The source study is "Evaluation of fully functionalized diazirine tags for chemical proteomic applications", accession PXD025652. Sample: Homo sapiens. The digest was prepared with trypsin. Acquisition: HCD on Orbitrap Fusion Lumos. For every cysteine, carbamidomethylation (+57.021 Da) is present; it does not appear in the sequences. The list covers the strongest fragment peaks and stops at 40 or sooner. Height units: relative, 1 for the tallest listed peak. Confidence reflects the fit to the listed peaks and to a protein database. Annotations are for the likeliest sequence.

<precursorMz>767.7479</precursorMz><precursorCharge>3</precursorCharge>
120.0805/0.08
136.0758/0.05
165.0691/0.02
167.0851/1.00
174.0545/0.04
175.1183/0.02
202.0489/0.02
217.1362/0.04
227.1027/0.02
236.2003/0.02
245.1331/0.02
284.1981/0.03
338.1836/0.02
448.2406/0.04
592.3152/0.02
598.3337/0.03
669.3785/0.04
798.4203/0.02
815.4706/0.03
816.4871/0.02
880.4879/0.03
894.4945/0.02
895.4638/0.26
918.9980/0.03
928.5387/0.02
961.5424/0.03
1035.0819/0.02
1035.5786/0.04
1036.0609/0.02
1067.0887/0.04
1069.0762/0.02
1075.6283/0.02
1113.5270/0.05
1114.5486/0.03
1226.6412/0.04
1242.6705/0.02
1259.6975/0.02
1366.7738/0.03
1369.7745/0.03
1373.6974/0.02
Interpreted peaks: y7 = 895.4638 | immonium F = 120.0805 | y8 = 1113.5270 | immonium Y = 136.0758 | y7++ = 448.2406 | y9 = 1226.6412 | y5 = 669.3785 | b8 = 815.4706 | b3 = 284.1981 | y4 = 598.3337 | internal-LFLW[Dioxidation] = 592.3152 | b10 = 1075.6283 | y1 = 175.1183 | b9 = 928.5387 | y6 = 798.4203 | y10 = 1373.6974 | y2 = 338.1836
ID: LGLISPAYLFLW[Dioxidation]PEAFLYR (90%)
Modified residues: dioxidation on W12 | Precursor mass error: -1.2 ppm | Share of listed intensity explained: 33% | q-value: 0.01 | Source protein: Derlin-1 (DERL1, Q9BUN8) | Neutral mass: 2300.222 Da | Order not shown by the fragments: L1-L3, I4-Y8, F16-L17